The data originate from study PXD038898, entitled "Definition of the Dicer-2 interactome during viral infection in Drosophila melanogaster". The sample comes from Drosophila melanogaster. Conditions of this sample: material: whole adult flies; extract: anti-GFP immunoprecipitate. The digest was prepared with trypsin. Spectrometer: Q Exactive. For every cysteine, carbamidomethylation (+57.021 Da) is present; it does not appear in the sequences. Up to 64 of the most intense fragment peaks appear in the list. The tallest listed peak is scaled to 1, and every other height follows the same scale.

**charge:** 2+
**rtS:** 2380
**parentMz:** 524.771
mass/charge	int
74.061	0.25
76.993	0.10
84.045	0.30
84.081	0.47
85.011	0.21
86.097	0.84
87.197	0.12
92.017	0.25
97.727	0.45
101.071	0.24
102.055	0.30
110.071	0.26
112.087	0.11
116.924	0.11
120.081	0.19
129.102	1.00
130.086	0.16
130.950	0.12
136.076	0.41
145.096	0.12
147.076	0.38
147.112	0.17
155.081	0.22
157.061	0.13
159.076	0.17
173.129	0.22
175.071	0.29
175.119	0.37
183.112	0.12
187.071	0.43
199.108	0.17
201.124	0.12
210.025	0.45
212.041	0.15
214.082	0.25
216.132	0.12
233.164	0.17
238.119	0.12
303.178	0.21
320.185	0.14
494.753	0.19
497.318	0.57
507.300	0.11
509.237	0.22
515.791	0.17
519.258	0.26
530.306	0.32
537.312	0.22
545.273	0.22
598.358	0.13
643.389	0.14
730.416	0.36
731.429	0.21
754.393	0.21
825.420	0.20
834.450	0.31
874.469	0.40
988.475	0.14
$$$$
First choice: SSGSSLNIQR [near certain]
Calculated monoisotopic mass: 1047.5309 Da | Explained intensity: 29% | Backbone bonds with an ion: 6 of 9 | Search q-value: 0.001 | Protein's organism: Drosophila melanogaster | Neutral mass: 1047.527 Da | Order taken from the database: G3-S4, N7-I8
Fragment matches: 84.045 (imm Q-NH3) | 86.097 (imm L/I) | 101.071 (imm Q) | 112.087 (imm R-NH3) | 147.076 (a2) | 157.061 (b2-H2O) | 175.071 (b2) | 175.119 (y1) | 214.082 (b3-H2O) | 303.178 (y2) | 530.306 (y4) | 643.389 (y5) | 730.416 (y6) | 874.469 (y8)